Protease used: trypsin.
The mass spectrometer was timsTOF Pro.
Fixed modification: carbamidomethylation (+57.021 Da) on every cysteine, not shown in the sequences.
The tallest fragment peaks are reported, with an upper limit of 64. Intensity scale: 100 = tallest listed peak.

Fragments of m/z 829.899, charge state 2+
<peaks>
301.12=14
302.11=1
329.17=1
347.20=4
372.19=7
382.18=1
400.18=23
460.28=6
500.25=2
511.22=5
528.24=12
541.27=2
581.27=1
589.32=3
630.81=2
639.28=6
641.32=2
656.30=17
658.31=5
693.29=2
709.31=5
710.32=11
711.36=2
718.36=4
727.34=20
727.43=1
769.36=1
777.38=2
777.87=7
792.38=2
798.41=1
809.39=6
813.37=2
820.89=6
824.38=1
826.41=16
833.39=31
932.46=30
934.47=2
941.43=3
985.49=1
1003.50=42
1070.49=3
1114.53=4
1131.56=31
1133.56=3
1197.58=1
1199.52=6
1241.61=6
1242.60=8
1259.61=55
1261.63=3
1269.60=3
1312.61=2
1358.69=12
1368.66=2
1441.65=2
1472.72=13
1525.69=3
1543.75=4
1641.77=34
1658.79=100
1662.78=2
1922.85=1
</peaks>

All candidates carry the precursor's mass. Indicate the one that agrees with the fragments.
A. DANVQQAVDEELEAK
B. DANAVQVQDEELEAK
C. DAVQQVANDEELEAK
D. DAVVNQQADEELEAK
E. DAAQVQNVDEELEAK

The answer is A. Matched b and y fragment ions: 23 for A, 15 for B, 14 for C, 13 for D and 15 for E.

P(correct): 99%
Marked peaks: 301.12 b3, 347.20 y3, 372.19 a4, 400.18 b4, 460.28 y4, 500.25 a5, 511.22 b5-NH3, 528.24 b5, 589.32 y5, 639.28 b6-NH3, 656.30 b6, 710.32 b7-NH3, 718.36 y6, 727.34 b7, 798.41 a8, 809.39 b8-NH3, 820.89 parent-H2O 2+, 826.41 b8, 833.39 y7, 932.46 y8, 941.43 b9, 985.49 y9-H2O, 1003.50 y9, 1070.49 b10, 1114.53 y10-NH3, 1131.56 y10, 1199.52 b11, 1241.61 y11-H2O, 1242.60 y11-NH3, 1259.61 y11, 1312.61 b12, 1358.69 y12, 1441.65 b13, 1472.72 y13, 1543.75 y14, 1658.79 parent